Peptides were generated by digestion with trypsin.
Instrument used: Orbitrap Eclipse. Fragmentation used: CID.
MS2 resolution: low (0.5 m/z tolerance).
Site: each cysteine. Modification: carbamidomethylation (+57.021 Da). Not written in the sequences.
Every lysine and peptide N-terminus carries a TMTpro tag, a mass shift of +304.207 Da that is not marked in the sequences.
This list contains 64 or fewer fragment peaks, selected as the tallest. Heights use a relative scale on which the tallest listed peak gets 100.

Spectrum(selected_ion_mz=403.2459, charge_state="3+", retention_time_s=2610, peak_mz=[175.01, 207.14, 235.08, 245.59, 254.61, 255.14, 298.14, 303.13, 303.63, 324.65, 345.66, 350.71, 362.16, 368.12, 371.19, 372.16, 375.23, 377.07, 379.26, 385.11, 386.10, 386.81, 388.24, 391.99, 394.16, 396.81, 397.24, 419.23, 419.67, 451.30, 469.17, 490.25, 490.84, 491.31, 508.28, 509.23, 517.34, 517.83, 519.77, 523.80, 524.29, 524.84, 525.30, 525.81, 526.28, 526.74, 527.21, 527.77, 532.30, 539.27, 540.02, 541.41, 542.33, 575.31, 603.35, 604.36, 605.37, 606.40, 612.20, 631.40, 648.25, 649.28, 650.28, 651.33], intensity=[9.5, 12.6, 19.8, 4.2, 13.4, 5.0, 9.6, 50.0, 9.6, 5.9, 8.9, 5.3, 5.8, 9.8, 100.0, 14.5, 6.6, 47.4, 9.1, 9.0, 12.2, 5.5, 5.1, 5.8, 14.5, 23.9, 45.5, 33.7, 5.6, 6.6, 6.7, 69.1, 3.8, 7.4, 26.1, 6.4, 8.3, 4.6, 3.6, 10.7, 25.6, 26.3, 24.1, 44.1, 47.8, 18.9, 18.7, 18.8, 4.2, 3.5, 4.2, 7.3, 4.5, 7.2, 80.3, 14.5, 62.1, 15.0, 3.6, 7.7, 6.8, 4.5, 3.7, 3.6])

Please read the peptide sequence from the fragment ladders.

The precursor has m/z 403.2459 and charge 3+, which gives a neutral mass of 1206.716 Da.

The y series goes from the C-terminus, and its starting value is water plus a proton (19.018):
y1 175.01: +155.99 = R
y3 371.19: +196.18 = perhaps P + V (order unknown)
y4 508.28: +137.09 = H
y5 605.37: +97.09 = P
End of the y ladder to MH+: 602.35 = residues left unassigned

b ions read from the N-terminal end; the starting point is a proton (1.007):
b1 362.16: +361.15 = G with the terminal +304.21
b2 490.25: +128.09 = Q
b3 603.35: +113.10 = L/I

What the steps support is GQLPH<gap 196.18>R; they leave the rest open. I and L are not distinguished.

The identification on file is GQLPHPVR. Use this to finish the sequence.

PV accounts for the 196.18 gap (calc. 196.121).
Its calculated mass is 1206.716 Da, and the precursor gives 1206.716.

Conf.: firm
Peak identities: y1 175.01, y3 371.19, y4 508.28, y4^2 254.61, y5 605.37, y5^2 303.13, b1 362.16, b2 490.25, b3 603.35, b5^2 419.23, b7^2 517.34, a3 575.31, parent-18^3 397.24, y3 M+1 372.16, y4 M+1 509.23, b3 M+1 604.36, y5 M+1 606.40